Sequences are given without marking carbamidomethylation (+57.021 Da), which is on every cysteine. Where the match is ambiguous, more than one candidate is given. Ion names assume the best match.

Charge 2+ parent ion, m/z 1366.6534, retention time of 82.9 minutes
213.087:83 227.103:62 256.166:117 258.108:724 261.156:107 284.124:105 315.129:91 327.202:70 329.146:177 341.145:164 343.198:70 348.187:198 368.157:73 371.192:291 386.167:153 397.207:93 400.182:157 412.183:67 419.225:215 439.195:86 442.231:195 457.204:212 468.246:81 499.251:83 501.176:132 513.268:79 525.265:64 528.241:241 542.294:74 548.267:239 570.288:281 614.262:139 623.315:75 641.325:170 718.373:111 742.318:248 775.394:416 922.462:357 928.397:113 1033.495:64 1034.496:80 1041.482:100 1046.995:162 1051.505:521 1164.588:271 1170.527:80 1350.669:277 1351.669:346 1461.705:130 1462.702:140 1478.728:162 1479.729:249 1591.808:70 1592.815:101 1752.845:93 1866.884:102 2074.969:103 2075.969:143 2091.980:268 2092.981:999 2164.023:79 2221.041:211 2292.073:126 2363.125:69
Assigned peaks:
261.156 → y2 +NK
348.187 → y3 +S
419.225 → y4 +A
548.267 → y5 +E
718.373 → y7 +GI
775.394 → y8 +G
922.462 → y9 +F
1051.505 → y10 +E
1164.588 → y11 +I
1350.669 → y12 +W
1478.728 → y13 +Q
1591.808 → y14 +I
2091.980 → y18
258.108 → b3 +DAA
371.192 → b4 +I
442.231 → b5 +A
513.268 → b6 +A
570.288 → b7 +G
641.325 → b8 +A
1033.495 → y10-H2O
1461.705 → y13-NH3
2074.969 → y18-NH3
623.315 → b8-H2O
343.198 → a4
542.294 → a7
227.103 → int(PE)
256.166 → int(AAI)
327.202 → int(AAIA)
341.145 → int(PEN)
412.183 → int(APEN)
501.176 → int(PENC)
614.262 → int(PENCI)
742.318 → int(PENCIQ)
1034.496 → y10-H2O M+1
1351.669 → y12 M+1
1462.702 → y13-NH3 M+1
1479.729 → y13 M+1
1592.815 → y14 M+1
2075.969 → y18-NH3 M+1
Assignment: DAAIAAGAPENCIQWIEFGGIEASNK
Conf.: firm
Modifications: only the fixed ones
Theoretical neutral mass: 2731.2912 Da
Precursor mass error: +0.4 ppm
Cleavages seen: 18 of 25
Measured neutral mass: 2731.292 Da

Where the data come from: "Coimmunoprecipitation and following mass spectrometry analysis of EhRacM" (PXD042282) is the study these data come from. The sample was obtained from Entamoeba histolytica HM-1:IMSS. Peptides were produced with trypsin as the protease. MS used: Orbitrap Fusion Lumos.